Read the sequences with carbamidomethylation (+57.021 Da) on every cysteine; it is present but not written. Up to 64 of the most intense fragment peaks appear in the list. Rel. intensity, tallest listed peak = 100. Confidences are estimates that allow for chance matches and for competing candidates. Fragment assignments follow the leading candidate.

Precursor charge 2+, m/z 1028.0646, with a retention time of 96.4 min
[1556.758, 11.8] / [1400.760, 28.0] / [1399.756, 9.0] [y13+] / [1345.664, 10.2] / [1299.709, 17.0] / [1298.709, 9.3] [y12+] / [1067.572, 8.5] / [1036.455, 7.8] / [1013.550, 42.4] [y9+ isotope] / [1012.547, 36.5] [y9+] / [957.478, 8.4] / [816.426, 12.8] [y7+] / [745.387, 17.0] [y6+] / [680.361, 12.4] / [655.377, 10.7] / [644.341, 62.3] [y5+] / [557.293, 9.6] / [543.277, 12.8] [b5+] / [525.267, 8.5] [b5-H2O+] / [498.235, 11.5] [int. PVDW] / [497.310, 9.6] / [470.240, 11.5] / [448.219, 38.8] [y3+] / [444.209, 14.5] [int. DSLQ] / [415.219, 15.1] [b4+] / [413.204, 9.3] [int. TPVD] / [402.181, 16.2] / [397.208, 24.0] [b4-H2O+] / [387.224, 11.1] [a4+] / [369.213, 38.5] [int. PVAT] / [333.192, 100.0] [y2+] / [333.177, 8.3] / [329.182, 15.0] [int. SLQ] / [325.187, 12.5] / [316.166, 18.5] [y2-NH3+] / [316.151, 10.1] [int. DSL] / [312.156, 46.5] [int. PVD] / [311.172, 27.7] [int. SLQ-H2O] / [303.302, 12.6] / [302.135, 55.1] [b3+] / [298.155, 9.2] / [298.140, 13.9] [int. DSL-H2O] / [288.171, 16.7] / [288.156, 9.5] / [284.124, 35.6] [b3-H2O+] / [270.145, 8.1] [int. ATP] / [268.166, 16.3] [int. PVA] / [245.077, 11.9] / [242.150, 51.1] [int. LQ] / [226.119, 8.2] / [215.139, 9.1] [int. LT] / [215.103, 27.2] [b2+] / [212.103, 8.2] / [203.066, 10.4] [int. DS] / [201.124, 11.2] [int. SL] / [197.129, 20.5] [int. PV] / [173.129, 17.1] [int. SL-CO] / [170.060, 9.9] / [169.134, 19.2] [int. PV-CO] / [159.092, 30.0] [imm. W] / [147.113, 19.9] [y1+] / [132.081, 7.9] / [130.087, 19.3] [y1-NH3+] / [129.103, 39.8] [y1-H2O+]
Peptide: VDSLQLTGTKPVATPVDWK (very high)
Mods: none
Intensity explained: 78%
Backbone bonds with an ion: 13 of 18
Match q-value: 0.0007
From protein: Peroxiredoxin-6 (Prdx6, O08709)
Precursor neutral mass: 2054.115 Da
Termini: one end was not made by the enzyme

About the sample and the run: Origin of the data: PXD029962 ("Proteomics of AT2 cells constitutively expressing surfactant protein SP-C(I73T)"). Biological source: Mus musculus. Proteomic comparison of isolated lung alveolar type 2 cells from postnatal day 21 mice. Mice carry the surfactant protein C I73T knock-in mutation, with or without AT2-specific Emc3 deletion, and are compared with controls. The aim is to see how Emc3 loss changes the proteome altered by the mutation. Recorded for this sample: strain: C57BL/6J; material: isolated lung alveolar type 2 cells; genotype: Sftpc I73T knock-in with Emc3 deletion in AT2 cells (I73T/CreERT;Emc3 flox/flox). The protease used was trypsin. For these measurements the instrument was Q Exactive HF and fragmentation was done by HCD.